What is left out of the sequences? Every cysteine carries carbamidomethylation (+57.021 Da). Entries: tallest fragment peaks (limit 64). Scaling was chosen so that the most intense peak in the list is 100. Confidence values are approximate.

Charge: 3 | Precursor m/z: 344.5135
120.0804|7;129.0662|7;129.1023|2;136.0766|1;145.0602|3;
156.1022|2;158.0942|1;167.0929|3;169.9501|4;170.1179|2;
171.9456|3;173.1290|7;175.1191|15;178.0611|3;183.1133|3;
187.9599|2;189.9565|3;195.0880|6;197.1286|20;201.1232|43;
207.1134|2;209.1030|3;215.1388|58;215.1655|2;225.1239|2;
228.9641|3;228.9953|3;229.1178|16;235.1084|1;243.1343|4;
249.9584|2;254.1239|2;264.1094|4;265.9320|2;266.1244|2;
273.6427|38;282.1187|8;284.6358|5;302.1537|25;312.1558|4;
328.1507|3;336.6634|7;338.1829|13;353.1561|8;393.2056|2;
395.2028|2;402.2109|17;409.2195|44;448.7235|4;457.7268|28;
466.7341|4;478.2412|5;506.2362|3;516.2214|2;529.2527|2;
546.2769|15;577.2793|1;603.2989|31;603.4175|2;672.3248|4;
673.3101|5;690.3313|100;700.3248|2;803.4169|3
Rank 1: VEISGHAYR
Reliability: confident, 99%
Modifications: none; Chemical formula: C45H70N14O14; Theoretical neutral mass: 1030.5196 Da; Precursor error: -0.9 ppm; Explained intensity: 83%; Precursor neutral mass: 1030.519 Da; Order not shown by the fragments: none
Marked peaks:
- 690.3313: y6
- 215.1388: internal-EI-CO
- 409.2195: y3
- 201.1232: a2
- 273.6427: y4++
- 603.2989: y5
- 457.7268: y8-H2O++
- 302.1537: y5++
- 402.2109: y7++
- 229.1178: b2
- 175.1191: y1
- 546.2769: y4
- 338.1829: y2
- 353.1561: internal-SGHA
- 282.1187: internal-SGH
- 336.6634: y6-H2O++
- 195.0880: internal-GH
- 673.3101: y6-NH3
- 672.3248: y6-H2O
- 466.7341: y8++
- 243.1343: internal-EI
- 264.1094: internal-SGH-H2O
- 167.0929: internal-GH-CO
- 145.0602: internal-SG
- 803.4169: y7
- 209.1030: internal-HA
- 225.1239: internal-EI-H2O
- 207.1134: internal-AY-CO
- 266.1244: internal-GHA
- 395.2028: internal-ISGH
- 393.2056: y7-H2O++
- 529.2527: y4-NH3
- 235.1084: internal-AY
- 136.0766: imm Y
- 158.0942: y1-NH3

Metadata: Conditions of this sample: organism: Metallosphaera javensis and Candidatus Micrarchaeota ARM-1; material: whole cells; treatment: co-culture with symbiont ARM-1. The sample was digested using trypsin. The fragmentation method was HCD, and the measurements were made on Orbitrap Exploris 480.